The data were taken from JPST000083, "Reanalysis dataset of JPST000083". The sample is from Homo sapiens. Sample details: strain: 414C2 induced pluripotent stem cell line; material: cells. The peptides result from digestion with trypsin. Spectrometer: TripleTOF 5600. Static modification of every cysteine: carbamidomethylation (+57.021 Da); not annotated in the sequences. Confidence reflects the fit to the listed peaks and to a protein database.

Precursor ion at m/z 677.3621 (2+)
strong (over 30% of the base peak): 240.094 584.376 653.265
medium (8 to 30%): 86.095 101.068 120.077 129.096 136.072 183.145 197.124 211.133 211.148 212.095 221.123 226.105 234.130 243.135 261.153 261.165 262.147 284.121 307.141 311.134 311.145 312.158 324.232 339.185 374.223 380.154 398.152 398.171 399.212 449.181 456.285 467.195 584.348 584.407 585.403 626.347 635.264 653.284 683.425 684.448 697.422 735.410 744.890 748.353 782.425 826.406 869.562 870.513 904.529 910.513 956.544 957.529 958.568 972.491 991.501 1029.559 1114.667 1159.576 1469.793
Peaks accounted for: y2 at 261.153, y5 at 584.376, y8 at 956.544, b2 at 240.094, b3 at 311.134, b4 at 398.171, b4-H2O at 380.154, b5-H2O at 467.195, b6-H2O at 653.265, imm(L/I) at 86.095
Proposed peptide: (pyro)-QQASSWVPLLNK, probability 90%
Modified residues: cyclisation to pyroglutamate on the N-terminus; Formula: C62H96N16O18; Precursor error: +0.6 ppm; Explained intensity: 30%; Bonds covered: 5 of 11; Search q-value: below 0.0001; Source protein: Secreted frizzled-related protein 1 (SFRP1, Q8N474); Residues the ladder does not order: Q1-Q2, S5-V7, P8-L10, N11-K12